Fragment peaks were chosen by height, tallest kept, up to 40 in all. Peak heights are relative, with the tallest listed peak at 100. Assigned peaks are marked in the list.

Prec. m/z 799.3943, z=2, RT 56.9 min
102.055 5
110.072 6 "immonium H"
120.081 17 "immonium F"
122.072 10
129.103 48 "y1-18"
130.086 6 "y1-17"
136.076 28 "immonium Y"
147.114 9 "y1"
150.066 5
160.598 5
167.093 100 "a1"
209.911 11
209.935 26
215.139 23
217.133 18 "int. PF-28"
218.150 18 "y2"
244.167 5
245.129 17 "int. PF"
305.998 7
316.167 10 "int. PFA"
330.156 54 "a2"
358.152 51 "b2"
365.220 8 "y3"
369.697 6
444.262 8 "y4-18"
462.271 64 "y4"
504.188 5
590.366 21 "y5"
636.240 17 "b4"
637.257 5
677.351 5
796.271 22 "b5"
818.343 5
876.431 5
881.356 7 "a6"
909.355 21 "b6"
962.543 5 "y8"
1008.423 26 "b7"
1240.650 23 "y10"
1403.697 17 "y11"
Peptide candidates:
* H[Carbamidomethyl]YYDC[Carbamidomethyl]IVKPFAK 0.60
* [Carbamidomethyl]-HYYDC[Carbamidomethyl]IVKPFAK 0.30
Neutral mass: 1596.774 Da

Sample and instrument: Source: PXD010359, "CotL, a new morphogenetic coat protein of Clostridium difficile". Sample origin: Clostridioides difficile 630. Conditions of this sample: strain: 630; material: spores; extract: total spore proteins, urea 8 M. Proteins were cut into peptides with trypsin. MS/MS on Q Exactive HF, fragmentation by HCD.